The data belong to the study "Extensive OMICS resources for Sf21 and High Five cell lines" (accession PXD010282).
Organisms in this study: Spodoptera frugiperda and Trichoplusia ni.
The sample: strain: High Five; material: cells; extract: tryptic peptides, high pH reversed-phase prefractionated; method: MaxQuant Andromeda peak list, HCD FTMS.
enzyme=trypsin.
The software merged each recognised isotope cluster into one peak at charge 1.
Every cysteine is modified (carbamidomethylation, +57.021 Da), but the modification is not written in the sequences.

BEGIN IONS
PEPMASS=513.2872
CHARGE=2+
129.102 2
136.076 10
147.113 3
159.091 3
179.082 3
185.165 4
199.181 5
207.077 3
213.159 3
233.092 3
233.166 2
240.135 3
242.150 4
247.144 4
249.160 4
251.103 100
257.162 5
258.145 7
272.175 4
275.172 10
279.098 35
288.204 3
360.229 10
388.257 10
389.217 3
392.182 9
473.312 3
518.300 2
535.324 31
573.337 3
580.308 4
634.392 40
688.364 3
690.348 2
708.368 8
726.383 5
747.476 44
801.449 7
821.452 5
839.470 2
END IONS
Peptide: DYLVFLQK - 0.99
PTMs: none | Theoretical neutral mass: 1024.5593 Da | Precursor error: +0.5 ppm | Explained intensity: 83% | Bonds covered: 6 of 7 | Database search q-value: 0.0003 | Protein match: Protein SHQ1 homolog (LOC113495037, A0A7E5VMJ3) | Residues: 357-364 | Protein's organism: Trichoplusia ni | Precursor neutral mass: 1024.560 Da
Labelled peaks: 129.102 [y1-H2O] | 136.076 [imm(Y)] | 147.113 [y1] | 185.165 [internal-LV-CO] | 213.159 [internal-LV] | 242.150 [internal-LQ] | 247.144 [internal-VF] | 251.103 [a2] | 257.162 [y2-H2O] | 258.145 [y2-NH3] | 275.172 [y2] | 279.098 [b2] | 360.229 [internal-LVF] | 388.257 [y3] | 389.217 [internal-FLQ] | 392.182 [b3] | 473.312 [internal-LVFL] | 518.300 [y4-NH3] | 535.324 [y4] | 634.392 [y5] | 747.476 [y6]